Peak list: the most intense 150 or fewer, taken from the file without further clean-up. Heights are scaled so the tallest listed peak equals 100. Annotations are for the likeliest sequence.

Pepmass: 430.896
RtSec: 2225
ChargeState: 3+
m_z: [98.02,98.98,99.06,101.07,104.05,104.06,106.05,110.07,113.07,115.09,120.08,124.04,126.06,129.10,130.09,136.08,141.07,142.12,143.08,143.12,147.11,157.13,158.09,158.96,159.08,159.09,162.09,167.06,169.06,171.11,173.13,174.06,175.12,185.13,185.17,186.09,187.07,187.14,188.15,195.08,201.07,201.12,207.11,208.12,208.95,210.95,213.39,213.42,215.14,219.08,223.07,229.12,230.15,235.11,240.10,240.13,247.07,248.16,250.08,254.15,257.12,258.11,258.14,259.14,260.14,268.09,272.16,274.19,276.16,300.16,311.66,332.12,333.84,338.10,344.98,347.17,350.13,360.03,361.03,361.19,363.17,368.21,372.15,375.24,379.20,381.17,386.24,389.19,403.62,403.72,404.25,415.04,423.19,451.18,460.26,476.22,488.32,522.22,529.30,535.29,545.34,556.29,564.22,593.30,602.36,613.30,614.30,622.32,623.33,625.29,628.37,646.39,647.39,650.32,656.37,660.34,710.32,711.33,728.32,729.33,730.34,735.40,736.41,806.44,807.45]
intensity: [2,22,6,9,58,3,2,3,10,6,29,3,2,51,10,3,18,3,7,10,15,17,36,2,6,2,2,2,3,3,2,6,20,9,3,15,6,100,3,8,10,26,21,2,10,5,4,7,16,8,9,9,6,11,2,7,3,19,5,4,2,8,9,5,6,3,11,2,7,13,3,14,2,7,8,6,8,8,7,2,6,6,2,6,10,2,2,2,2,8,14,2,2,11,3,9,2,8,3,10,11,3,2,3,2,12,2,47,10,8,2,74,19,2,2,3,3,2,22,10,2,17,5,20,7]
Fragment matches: imm. M = 104.05 | y1-H2O = 129.10 | y1-NH3 = 130.09 | y1 = 147.11 | a2 = 158.09 | b2-NH3 = 169.06 | b2 = 186.09 | b3-NH3 = 240.10 | internal AIS-H2O = 254.15 | b3 = 257.12 | internal AAD = 258.11 | y2-H2O = 258.14 | y4-H2O++ = 259.14 | internal AIS = 272.16 | y2 = 276.16 | internal ADI = 300.16 | y5++ = 311.66 | internal SMK = 347.17 | y6++ = 368.21 | b4 = 372.15 | y3-H2O = 386.24 | internal MKE = 389.19 | y7++ = 403.72 | y3 = 404.25 | y8++ = 460.26 | internal SMKE = 476.22 | y4 = 535.29 | y5 = 622.32 | y6 = 735.40 | y6 13C = 736.41 | y7 = 806.44 | y7 13C = 807.45
Plausible peptides:
* NAADIAISMKEK [0.99]
Modifications: none | Calculated mass: 1289.6649 Da | Bonds covered: 10 of 11 | Taxon: Dreissena polymorpha | Neutral mass: 1289.666 Da

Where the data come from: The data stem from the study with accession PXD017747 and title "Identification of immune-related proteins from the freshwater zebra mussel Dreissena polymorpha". Derived from Dreissena polymorpha. The proteins underwent trypsin digestion. Run on Q Exactive HF.